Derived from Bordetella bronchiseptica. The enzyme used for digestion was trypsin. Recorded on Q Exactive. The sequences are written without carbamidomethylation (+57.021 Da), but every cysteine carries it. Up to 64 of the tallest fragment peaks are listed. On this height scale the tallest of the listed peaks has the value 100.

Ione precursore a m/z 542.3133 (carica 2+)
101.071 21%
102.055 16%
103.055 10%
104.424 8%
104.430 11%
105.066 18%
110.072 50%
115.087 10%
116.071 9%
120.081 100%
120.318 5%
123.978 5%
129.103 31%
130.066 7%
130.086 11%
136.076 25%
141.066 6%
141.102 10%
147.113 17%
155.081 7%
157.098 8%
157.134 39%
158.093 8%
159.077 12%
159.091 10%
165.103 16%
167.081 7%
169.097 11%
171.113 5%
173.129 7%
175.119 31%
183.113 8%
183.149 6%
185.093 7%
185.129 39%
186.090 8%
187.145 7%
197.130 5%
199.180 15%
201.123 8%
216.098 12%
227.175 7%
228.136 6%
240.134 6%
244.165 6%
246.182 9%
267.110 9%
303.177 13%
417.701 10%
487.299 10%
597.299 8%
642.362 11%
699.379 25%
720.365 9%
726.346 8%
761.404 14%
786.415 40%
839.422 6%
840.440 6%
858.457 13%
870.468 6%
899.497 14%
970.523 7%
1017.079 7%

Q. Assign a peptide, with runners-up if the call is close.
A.
#1 LALSGPLEQR	confident

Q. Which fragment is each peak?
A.
mz,ion
175.119,y1
303.177,y2
642.362,y5
699.379,y6
786.415,y7
899.497,y8
970.523,y9
185.129,b2
158.093,y1-NH3
157.134,a2
101.071,Q immonium
102.055,E immonium

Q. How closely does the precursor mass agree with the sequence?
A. Calculation gives m/z 542.3115, hence an error of +3.4 ppm.

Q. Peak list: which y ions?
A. y1, y2, y5, y6, y7, y8 and y9.

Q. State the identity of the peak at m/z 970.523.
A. m/z 970.523: y9, the last 9 residues (ALSGPLEQR), charge 1+.

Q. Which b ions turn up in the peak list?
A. b2.